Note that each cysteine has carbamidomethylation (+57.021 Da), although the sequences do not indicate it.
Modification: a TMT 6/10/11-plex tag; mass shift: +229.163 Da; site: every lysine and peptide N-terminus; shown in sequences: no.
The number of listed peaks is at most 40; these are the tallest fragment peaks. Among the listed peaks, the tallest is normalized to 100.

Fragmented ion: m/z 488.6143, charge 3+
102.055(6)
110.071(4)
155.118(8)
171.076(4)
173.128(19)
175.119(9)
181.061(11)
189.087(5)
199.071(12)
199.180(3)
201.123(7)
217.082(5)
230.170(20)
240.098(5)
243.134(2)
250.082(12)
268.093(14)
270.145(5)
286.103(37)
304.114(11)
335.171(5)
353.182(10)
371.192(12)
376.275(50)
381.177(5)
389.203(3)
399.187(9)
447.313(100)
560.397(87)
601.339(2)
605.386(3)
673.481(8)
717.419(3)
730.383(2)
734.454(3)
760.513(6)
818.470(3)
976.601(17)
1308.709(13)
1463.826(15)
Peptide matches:
1) EIEEAMKR (probable)
Matched intensity: 11%; Bonds covered: 3 of 7; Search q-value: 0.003; Protein match: Serine/arginine-rich splicing factor 11 (SRSF11, Q05519); Residues: 218-225; Taxon: Homo sapiens; Measured neutral mass: 1462.821 Da; Order not fixed by the main ion series: E1-E3, A5-K7
Peaks accounted for: 102.06 -> immonium E, 175.12 -> y(1), 230.17 -> whole tag, 601.34 -> b(3), 717.42 -> y(4)-NH3, 730.38 -> b(4), 734.45 -> y(4), 1463.83 -> precursor

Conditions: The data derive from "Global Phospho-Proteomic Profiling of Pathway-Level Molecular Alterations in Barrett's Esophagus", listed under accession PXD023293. This one is from Homo sapiens. The sample: material: esophageal biopsy; multiplexed: Barrett's esophagus, paired adjacent normal and non-Barrett's control biopsies. The protein sample was treated with trypsin for digestion. Instrument = Q Exactive HF-X. Multiply charged fragments may be listed at their singly charged m/z, since the data were charge-deconvoluted.